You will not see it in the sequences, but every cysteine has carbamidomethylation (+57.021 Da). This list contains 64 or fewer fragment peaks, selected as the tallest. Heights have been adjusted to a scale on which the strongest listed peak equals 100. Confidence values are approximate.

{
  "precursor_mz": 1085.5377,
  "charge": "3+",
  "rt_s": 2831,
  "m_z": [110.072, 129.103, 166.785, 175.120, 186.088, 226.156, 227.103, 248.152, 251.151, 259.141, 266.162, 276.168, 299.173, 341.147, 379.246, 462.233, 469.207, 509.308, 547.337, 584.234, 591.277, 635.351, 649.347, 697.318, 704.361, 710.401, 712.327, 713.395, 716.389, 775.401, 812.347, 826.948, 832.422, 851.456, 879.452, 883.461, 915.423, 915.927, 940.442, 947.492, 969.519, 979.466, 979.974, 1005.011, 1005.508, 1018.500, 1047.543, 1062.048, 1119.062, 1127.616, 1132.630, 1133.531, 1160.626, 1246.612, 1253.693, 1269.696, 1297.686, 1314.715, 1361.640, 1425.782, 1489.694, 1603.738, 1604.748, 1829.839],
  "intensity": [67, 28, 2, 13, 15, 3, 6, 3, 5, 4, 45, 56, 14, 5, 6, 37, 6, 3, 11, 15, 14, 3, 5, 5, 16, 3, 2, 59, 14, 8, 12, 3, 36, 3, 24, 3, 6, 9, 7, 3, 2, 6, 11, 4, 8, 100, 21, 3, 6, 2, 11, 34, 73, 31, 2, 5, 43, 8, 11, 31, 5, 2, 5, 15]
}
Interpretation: ANLFNRYPALHKPENQDIDWGALEGETR 99%
Elemental formula: C144H216N42O45 | Precursor mass error: +0.2 ppm | Bonds covered: 21 of 27 | Organism: Homo sapiens | Neutral mass: 3253.591 Da
Fragment assignments: y9+ = 1018.500 | b10+ = 1160.626 | immonium H = 110.072 | b12++ = 713.395 | y2+ = 276.168 | internal HK = 266.162 | b11+ = 1297.686 | y4+ = 462.233 | y8+ = 832.422 | y10+ = 1133.531 | b12+ = 1425.782 | y11+ = 1246.612 | b7+ = 879.452 | b9+ = 1047.543 | y6+ = 704.361 | b2+ = 186.088 | internal PENQD = 584.234 | y16+ = 1829.839 | b3+ = 299.173 | y5+ = 591.277 | b6+ = 716.389 | y1+ = 175.120 | a10+ = 1132.630 | internal PALHK = 547.337 | y12+ = 1361.640 | y17++ isotope = 979.974 | y16++ isotope = 915.927 | y7+ = 775.401 | b17++ isotope = 1005.508 | internal PE = 227.103 | internal LHK = 379.246 | y16++ = 915.423 | internal PENQ = 469.207 | y17++ = 979.466 | b19++ = 1119.062 | a11+ = 1269.696 | y13+ = 1489.694 | internal PENQDI = 697.318 | b11++ = 649.347 | internal PEN = 341.147 | internal LH = 251.151 | y2-NH3+ = 259.141 | b17++ = 1005.011 | internal KP = 226.156 | b15++ = 883.461 | a7+ = 851.456 | b16++ = 947.492 | y14+ = 1603.738

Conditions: The sample derives from Homo sapiens. Sample details: clinical group: histologically normal; time: adult; material: B cells; extract: basic reversed-phase peptide fractionation; method: basic reversed-phase fractionation, LTQ Orbitrap Velos; fraction: 21. The method of fragmentation was HCD.